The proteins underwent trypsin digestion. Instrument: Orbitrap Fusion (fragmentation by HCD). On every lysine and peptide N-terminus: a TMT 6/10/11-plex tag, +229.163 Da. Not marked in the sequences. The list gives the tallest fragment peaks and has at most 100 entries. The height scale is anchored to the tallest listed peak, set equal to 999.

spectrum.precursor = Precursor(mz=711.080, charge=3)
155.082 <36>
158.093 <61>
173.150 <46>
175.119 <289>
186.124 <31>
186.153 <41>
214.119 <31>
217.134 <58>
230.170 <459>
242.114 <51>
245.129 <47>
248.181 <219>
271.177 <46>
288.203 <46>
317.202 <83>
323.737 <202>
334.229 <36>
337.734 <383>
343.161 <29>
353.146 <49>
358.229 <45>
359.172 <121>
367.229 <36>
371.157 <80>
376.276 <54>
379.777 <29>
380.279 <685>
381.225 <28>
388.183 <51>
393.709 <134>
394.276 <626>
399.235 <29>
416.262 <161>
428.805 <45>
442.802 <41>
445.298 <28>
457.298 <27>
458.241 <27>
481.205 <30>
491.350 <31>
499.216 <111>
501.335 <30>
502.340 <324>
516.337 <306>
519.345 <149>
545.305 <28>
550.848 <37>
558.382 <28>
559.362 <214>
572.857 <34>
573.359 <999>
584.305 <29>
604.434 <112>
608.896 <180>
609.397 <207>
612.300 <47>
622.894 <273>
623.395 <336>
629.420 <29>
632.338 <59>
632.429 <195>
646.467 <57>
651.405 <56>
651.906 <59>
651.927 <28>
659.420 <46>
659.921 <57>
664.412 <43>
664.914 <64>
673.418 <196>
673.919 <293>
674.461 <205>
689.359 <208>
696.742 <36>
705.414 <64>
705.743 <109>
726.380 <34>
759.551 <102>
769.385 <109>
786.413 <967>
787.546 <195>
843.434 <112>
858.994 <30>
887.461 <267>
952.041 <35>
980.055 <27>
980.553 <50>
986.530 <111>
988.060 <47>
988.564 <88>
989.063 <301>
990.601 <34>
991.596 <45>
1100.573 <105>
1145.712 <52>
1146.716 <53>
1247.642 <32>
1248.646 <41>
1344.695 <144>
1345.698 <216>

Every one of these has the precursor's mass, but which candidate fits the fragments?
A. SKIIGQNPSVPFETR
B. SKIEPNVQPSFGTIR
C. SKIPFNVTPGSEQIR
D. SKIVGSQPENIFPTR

C

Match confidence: near certain
Fragment matches: {"int. PG": 155.082, "y1-NH3": 158.093, "y1": 175.119, "int. NV-CO": 186.124, "int. NV": 214.119, "int. PF-CO": 217.134, "cleaved tag": 230.170, "int. PGS": 242.114, "int. PF": 245.129, "y2-NH3": 271.177, "y2": 288.203, "b1": 317.202, "b2++": 337.734, "int. TPGS": 343.161, "int. PFN": 359.172, "int. PGSE": 371.157, "y7++": 393.709, "b3++": 394.276, "y3-NH3": 399.235, "y3": 416.262, "b4++": 442.802, "int. PFNV": 458.241, "int. PGSEQ": 499.216, "b5++": 516.337, "y4": 545.305, "b6++": 573.359, "int. PGSEQI": 612.300, "b7++": 622.894, "b7++ 13C": 623.395, "y5": 632.338, "a2": 646.467, "b8-H2O++": 664.412, "b8-H2O++ 13C": 664.914, "b8++": 673.418, "b8++ 13C": 673.919, "b2": 674.461, "y6": 689.359, "precursor-NH3+++": 705.414, "precursor-NH3+++ 13C": 705.743, "a3": 759.551, "y7-NH3": 769.385, "y7": 786.413, "b3": 787.546, "y8": 887.461, "y9": 986.530, "y10": 1100.573, "b6": 1145.712, "b6 13C": 1146.716, "y11": 1247.642, "y11 13C": 1248.646, "y12": 1344.695, "y12 13C": 1345.698}